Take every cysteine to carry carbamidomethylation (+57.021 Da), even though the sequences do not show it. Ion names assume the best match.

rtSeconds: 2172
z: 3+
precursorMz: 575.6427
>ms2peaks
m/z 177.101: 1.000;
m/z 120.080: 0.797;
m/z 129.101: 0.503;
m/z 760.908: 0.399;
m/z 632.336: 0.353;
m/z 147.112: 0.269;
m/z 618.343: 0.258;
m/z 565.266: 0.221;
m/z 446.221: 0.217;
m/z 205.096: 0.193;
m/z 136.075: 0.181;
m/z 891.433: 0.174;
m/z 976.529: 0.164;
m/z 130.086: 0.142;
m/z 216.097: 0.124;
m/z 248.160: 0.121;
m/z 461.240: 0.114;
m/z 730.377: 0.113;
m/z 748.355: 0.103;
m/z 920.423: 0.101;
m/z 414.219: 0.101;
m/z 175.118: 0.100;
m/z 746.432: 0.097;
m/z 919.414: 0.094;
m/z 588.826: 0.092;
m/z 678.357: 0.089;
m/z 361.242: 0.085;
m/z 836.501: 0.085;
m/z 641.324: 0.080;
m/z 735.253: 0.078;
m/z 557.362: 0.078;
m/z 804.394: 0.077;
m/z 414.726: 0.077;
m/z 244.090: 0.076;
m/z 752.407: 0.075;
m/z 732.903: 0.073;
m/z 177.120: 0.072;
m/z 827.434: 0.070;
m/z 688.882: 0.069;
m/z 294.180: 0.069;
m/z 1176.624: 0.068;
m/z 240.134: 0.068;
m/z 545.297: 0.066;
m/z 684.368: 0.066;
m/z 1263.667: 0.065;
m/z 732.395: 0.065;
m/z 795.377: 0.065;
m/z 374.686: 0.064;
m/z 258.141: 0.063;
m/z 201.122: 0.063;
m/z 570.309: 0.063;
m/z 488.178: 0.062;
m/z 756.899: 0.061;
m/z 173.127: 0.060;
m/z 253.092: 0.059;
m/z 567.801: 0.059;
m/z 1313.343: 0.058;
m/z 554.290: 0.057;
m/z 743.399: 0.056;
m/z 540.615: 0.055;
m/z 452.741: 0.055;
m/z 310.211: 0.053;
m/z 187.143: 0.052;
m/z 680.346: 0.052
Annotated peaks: y1 at 147.112, y6 at 618.343, y7 at 746.432, y9 at 976.529, y10^2 at 545.297, y11 at 1176.624, y11^2 at 588.826, y12 at 1263.667, y12^2 at 632.336, y13^2 at 688.882, y14^2 at 732.395, y15^2 at 760.908, b2 at 205.096, b11^2 at 554.290, y1-H2O at 129.101, y1-NH3 at 130.086, y15-NH3^2 at 752.407, a2 at 177.101, internal SI-CO at 173.127, internal SI at 201.122, internal EK-H2O at 240.134, internal EK at 258.141, F immonium at 120.080, y14^2+i at 732.903
Peptide candidates:
1. GFGSISSLTEKPSSSIK - 99%
PTMs: none | Calculated monoisotopic mass: 1723.8992 Da | Mass error: +4.1 ppm | Intensity explained: 59% | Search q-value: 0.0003 | From protein: PCI domain-containing protein (mcm-3ap, Q19643) | Protein positions: 198-214 | Taxon: Caenorhabditis elegans | Measured neutral mass: 1723.906 Da | Order not fixed by the main ion series: G1-F2, T9-E10, P12-I16

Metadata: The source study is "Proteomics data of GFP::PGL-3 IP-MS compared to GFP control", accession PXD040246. The biological material was derived from Caenorhabditis elegans. Sample details: material: embryos; treatment: heat stress (26 °C); extract: GFP-Trap immunoprecipitation. Enzyme: trypsin. Fragmentation: HCD; instrument: Orbitrap Exploris 480.